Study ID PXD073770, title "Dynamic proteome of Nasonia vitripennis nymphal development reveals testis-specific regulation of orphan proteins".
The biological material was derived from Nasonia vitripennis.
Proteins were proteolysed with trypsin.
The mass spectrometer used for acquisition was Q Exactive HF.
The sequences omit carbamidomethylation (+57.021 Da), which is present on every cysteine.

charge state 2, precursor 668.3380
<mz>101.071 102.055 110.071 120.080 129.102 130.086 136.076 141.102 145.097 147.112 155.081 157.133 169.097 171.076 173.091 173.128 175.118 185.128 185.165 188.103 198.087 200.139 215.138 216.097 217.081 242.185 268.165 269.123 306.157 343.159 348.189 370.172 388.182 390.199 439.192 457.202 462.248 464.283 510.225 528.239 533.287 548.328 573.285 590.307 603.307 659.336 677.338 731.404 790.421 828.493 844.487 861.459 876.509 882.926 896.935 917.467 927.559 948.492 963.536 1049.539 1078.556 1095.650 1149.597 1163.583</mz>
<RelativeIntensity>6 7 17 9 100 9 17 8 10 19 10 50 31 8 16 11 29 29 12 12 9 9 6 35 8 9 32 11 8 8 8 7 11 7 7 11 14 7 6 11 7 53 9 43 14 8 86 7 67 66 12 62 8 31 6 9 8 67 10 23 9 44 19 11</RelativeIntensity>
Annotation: y1 (175.12); y2 (306.16); y4 (462.25); y5 (533.29); y6 (590.31); y7 (677.34); y8 (790.42); y9 (861.46); y10 (948.49); y11 (1049.54); y12 (1163.58); b2 (173.09); b4 (388.18); b7 (659.34); y6-NH3 (573.29); b2-H2O (155.08); b3-H2O (269.12); b4-H2O (370.17); b5-H2O (457.20); b6-H2O (528.24); a2 (145.10); int SGA-H2O (198.09); int SGA (216.10)
Interpretation: ATNTSALSGAGVMR
Assignment confidence: very strong
PTMs: none | Formula: C53H94N18O20S | Monoisotopic mass: 1334.6612 Da | Error: +0.1 ppm | Backbone bonds with an ion: 11 of 13 | Observed mass: 1334.661 Da